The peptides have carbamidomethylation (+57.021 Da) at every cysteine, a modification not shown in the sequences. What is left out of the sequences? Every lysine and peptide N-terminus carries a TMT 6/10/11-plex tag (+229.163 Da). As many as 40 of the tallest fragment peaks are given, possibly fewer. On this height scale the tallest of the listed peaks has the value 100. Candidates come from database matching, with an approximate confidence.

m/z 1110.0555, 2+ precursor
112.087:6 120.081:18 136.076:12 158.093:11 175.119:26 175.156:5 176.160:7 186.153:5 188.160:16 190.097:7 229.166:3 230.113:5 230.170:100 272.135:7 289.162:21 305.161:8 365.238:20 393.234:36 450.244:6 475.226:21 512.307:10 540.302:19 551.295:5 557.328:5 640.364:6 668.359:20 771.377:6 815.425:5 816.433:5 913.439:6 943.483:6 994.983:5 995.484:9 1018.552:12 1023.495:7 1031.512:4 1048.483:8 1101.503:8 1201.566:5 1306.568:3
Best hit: YFQFQEEGKEGENR 99%
Modifications: only the fixed ones
Monoisotopic mass: 2218.1060 Da
Precursor error: -4.3 ppm
Share of listed intensity explained: 74%
Backbone bonds with an ion: 9 of 13
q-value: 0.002
Species: Mus musculus
Observed mass: 2218.096 Da
Order taken from the database: G8-E10, G11-E12
What each peak is:
112.087 6 imm R-NH3
120.081 18 imm F
136.076 12 imm Y
158.093 11 y(1)-NH3
175.119 26 y(1)
175.156 5 ?
176.160 7 ?
186.153 5 ?
188.160 16 ?
190.097 7 ?
229.166 3 ?
230.113 5 ?
230.170 100 intact tag
272.135 7 y(2)-NH3
289.162 21 y(2)
305.161 8 ?
365.238 20 a(1)
393.234 36 b(1)
450.244 6 ?
475.226 21 y(4)
512.307 10 a(2)
540.302 19 b(2)
551.295 5 ?
557.328 5 ?
640.364 6 a(3)
668.359 20 b(3)
771.377 6 ?
815.425 5 b(4)
816.433 5 b(4) isotope
913.439 6 ?
943.483 6 b(5)
994.983 5 ?
995.484 9 ?
1018.552 12 y(7)
1023.495 7 ?
1031.512 4 ?
1048.483 8 ?
1101.503 8 ?
1201.566 5 b(7)
1306.568 3 ?

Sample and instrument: The sample is from Mus musculus. Recorded for this sample: strain: C57BL/6 background; material: tibialis anterior muscle; health: mixed: healthy and Duchenne muscular dystrophy models; multiplexed genotypes: wild type, mdx, mdx52 (3 mice each); fraction: IEF fraction 51. The digest was prepared with trypsin. MS/MS on Q Exactive, fragmentation by HCD.